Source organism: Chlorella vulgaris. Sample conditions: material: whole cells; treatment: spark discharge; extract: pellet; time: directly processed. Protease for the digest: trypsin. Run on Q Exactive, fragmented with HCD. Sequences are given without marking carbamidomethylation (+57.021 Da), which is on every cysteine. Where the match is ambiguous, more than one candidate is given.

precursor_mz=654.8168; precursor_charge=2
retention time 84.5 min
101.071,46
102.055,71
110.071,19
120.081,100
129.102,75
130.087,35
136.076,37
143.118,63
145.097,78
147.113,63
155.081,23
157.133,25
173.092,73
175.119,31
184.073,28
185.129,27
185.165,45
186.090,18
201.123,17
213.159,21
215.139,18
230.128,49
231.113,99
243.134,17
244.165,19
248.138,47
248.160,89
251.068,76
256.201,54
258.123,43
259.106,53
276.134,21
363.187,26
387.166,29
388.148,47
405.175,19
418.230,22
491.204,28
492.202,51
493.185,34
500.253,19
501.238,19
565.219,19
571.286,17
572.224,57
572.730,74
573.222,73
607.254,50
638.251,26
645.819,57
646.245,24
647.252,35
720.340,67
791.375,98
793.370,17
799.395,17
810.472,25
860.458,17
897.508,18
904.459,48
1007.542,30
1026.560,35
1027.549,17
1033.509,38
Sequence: QFELALDEDTK (confidence 99%)
Formula: C57H89N13O22
Theoretical neutral mass: 1307.6245 Da
Error: -4.2 ppm
Bond coverage: 8 of 10
Taxon: Chlorella vulgaris
Measured neutral mass: 1307.619 Da
Marked peaks:
120.08 immonium F
791.38 y7
248.16 y2
129.10 y1-H2O
102.06 immonium E
720.34 y6
147.11 y1
645.82 precursor-H2O++
259.11 b2-NH3
607.25 y5
904.46 y8
248.14 a2
388.15 b3-NH3
101.07 a1
258.12 b2-H2O
1033.51 y9
130.09 y1-NH3
387.17 b3-H2O
363.19 y3
276.13 b2
405.18 b3
501.24 b4-NH3
500.25 b4-H2O
571.29 b5-H2O
799.40 b7-H2O